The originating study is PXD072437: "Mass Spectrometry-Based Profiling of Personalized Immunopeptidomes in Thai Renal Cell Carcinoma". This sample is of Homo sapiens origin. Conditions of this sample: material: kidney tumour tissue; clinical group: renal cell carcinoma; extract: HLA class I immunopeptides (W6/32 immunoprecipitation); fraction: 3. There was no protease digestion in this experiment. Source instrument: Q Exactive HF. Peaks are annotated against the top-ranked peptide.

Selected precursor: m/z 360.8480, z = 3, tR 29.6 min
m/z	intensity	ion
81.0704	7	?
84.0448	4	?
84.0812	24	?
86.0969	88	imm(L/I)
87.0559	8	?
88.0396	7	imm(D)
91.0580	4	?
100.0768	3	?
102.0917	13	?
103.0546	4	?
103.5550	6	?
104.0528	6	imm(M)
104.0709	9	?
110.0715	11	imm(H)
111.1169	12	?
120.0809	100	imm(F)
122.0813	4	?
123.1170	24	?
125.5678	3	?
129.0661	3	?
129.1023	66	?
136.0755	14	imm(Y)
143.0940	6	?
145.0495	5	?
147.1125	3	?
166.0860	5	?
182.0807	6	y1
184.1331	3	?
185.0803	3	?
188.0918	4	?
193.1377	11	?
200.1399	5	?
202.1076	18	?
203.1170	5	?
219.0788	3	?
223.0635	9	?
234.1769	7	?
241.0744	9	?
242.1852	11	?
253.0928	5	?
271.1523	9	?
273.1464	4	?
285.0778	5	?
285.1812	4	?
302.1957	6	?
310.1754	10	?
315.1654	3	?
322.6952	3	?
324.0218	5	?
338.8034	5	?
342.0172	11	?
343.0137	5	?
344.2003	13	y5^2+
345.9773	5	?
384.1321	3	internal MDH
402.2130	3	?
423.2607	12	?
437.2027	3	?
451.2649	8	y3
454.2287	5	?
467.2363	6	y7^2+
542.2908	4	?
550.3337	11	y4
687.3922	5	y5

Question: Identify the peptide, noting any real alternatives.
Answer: FMDHVLRY (prob. 99%)

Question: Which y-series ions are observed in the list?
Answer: y1, y3, y4, y5 and y7.

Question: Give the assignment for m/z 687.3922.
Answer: m/z 687.3922 = y5; the last 5 residues (HVLRY), charge 1+.

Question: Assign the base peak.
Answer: At m/z 120.0809 the ion is imm(F), which denotes the immonium ion of phenylalanine.